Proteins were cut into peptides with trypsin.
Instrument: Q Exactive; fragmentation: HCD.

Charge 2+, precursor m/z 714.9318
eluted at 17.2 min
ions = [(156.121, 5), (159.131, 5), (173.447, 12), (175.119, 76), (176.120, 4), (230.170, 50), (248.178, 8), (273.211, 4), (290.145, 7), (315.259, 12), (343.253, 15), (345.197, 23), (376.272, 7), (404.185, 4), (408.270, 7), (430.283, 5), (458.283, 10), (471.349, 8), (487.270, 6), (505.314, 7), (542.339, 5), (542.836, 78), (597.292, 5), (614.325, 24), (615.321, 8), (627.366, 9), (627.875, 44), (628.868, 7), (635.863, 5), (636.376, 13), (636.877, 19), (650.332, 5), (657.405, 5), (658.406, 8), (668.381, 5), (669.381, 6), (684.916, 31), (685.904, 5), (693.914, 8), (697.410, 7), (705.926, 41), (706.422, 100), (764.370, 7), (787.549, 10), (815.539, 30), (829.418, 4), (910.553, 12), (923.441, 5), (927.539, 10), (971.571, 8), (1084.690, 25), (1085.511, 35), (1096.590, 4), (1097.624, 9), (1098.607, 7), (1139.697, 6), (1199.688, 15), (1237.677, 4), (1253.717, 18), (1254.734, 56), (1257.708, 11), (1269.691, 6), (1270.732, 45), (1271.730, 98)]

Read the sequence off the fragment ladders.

The uncharged mass of the precursor at m/z 714.9318 (2+) is 1427.849 Da.

y ions: C-terminus first, starting mass water plus a proton (19.018):
y1 175.119: +156.101 = R
y2 290.145: +115.026 = D
y3 404.185: +114.040 = N
y5 614.325: +210.140 = a gap (could be L/I + P, in either order)
y6 971.571: +357.246 = K(+229.16)
From the last y ion to the intact peptide (MH+): 457.29 = a gap (could be D + L/I, or E + V, after taking off the terminal +229.16, in either order)

The b series is read from the N-terminus and starts from a proton (1.007):
b1 345.197: +344.190 = D with the terminal +229.16
b2 458.283: +113.086 = L/I
b3 815.539: +357.256 = K(+229.16)
b? 1254.734: +439.195 = a stretch of undetermined residues
From the final b ion to the whole peptide (MH+ minus water): 156.11 = R

From these steps alone: [+229.1629]-DLK[+229.1629]{210.140}NDR. L is written for L/I.

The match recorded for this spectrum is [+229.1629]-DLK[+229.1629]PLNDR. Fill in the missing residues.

- PL: calculated 210.137, observed 210.140
Peptide mass: 1427.850 Da (calculated).

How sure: probable
Ion assignments: 175.119 -> y1, 176.120 -> y1 isotope, 230.170 -> tag ion, 290.145 -> y2, 345.197 -> b1, 404.185 -> y3, 430.283 -> a2, 458.283 -> b2, 471.349 -> internal LK[+229.1629], 542.836 -> y7^2, 597.292 -> y5-NH3, 614.325 -> y5, 627.875 -> b7^2, 705.926 -> prec-H2O^2, 706.422 -> prec-NH3^2, 787.549 -> a3, 815.539 -> b3, 971.571 -> y6, 1254.734 -> b7